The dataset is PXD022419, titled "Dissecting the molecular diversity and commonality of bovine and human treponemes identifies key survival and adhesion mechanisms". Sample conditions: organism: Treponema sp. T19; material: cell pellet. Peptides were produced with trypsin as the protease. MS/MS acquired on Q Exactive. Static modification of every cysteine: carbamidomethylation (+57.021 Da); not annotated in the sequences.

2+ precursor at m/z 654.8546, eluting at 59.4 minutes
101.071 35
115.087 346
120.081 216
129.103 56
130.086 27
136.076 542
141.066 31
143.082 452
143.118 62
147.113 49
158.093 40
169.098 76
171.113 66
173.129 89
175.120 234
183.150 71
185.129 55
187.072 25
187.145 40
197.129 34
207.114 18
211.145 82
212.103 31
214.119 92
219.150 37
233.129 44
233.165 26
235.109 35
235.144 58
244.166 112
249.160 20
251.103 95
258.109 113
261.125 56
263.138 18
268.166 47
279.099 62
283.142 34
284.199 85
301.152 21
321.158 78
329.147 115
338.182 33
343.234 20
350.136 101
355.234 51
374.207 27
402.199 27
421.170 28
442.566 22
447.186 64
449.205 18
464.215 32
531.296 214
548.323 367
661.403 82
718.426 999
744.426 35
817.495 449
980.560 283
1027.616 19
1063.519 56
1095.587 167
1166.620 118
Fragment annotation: 175.120 [y1 +R]; 338.182 [y2 +Y]; 548.323 [y4 +PL]; 661.403 [y5 +L]; 718.426 [y6 +G]; 817.495 [y7 +V]; 980.560 [y8 +Y]; 1095.587 [y9 +D]; 1166.620 [y10 +A]; 143.082 [b2 +AA]; 214.119 [b3 +A]; 329.147 [b4 +D]; 158.093 [y1-NH3]; 321.158 [y2-NH3]; 531.296 [y4-NH3]; 115.087 [a2]; 301.152 [a4]; 143.118 [internal-GL-CO]; 171.113 [internal-GL]; 183.150 [internal-LP-CO]; 187.072 [internal-AD]; 211.145 [internal-LP]; 235.144 [internal-YV-CO]; 251.103 [internal-DY-CO]; 258.109 [internal-AAD]; 263.138 [internal-YV]; 268.166 [internal-GLP]; 279.099 [internal-DY]; 350.136 [internal-ADY]; 374.207 [internal-PLY]; 449.205 [internal-ADYV]; 136.076 [immonium Y]
ID: AAADYVGLPLYR (0.99)
Modifications: none
Molecular formula: C61H93N15O17
Precursor mass error: +5.5 ppm
Intensity explained: 78%
Protein match: Enolase (eno, A0AA87NK67)
Residues: 121-132
Neutral mass: 1307.695 Da
Residues the ladder does not order: P9-L10